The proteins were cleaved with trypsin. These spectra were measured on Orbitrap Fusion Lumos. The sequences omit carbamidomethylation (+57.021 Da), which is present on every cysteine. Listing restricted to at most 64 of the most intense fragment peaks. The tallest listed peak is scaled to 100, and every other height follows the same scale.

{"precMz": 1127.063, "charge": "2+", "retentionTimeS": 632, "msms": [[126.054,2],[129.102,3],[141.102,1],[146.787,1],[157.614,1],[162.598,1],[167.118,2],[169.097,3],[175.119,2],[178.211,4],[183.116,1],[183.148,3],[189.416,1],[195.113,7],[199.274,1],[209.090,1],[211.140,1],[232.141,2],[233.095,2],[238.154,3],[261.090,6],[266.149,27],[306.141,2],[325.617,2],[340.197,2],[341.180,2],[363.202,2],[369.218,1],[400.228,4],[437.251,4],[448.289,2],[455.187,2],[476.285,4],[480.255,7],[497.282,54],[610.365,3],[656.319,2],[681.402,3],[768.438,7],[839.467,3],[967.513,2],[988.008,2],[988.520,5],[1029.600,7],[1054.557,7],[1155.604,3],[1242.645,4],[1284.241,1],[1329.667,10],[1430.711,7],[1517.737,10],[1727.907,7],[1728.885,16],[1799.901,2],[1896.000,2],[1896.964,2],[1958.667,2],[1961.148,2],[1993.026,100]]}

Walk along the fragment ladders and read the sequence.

The neutral mass of the precursor (m/z 1127.063, 2+) is 2252.111 Da.

The y series is read from the C-terminus and starts from water plus a proton (19.018):
y1 175.119: +156.101 = R
y2 232.141: +57.022 = G
y4 400.228: +168.087 = perhaps A + P (order unknown)
y5 497.282: +97.054 = P
y6 610.365: +113.083 = L/I
y7 681.402: +71.037 = A
y8 768.438: +87.036 = S
y9 839.467: +71.029 = A
y10 967.513: +128.046 = Q
y11 1054.557: +87.044 = S
y12 1155.604: +101.047 = T
y13 1242.645: +87.041 = S
y14 1329.667: +87.022 = S
y15 1430.711: +101.044 = T
y16 1517.737: +87.026 = S
y? 1993.026: +475.289 = a gap, left open
What is left from the last y ion to MH+: 260.09 = perhaps E + M (order unknown)

Series: b; read from: N-terminus; start: a proton (1.007):
b2 261.090: +260.083 = perhaps E + M (order unknown)
b4 455.187: +194.097 = perhaps G + H, or P + P (order unknown)

From b 455.187, y 1517.737 and the neutral mass: 281.20 = a gap, left open

These singly charged ions give only part of the sequence: [260.083][194.097][281.20]STSSTSQASALP[168.087]GR. Leu and Ile weigh the same, so both are written L.

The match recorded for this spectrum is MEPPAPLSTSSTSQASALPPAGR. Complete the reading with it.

ME accounts for the 260.083 gap (calc. 260.083).
PP accounts for the 194.097 gap (calc. 194.106).
APL accounts for the 281.20 gap (calc. 281.174).
PA accounts for the 168.087 gap (calc. 168.090).
Its calculated mass is 2252.111 Da, and the precursor gives 2252.111.

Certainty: very strong
Peak assignments: {"y1": 175.119, "y2": 232.141, "y4": 400.228, "y5": 497.282, "y6": 610.365, "y7": 681.402, "y8": 768.438, "y9": 839.467, "y10": 967.513, "y11": 1054.557, "y12": 1155.604, "y13": 1242.645, "y14": 1329.667, "y15": 1430.711, "y16": 1517.737, "y18": 1727.907, "y20": 1896.000, "y21": 1993.026, "b2": 261.090, "b4": 455.187, "y5-NH3": 480.255, "y21-H2O^2+": 988.008, "y21-NH3^2+": 988.520, "a2": 233.095, "internal PA-CO": 141.102, "internal PP-CO": 167.118, "internal PA": 169.097, "internal PP": 195.113, "internal PPA": 266.149, "internal PPAP": 363.202, "internal PPAPL": 476.285}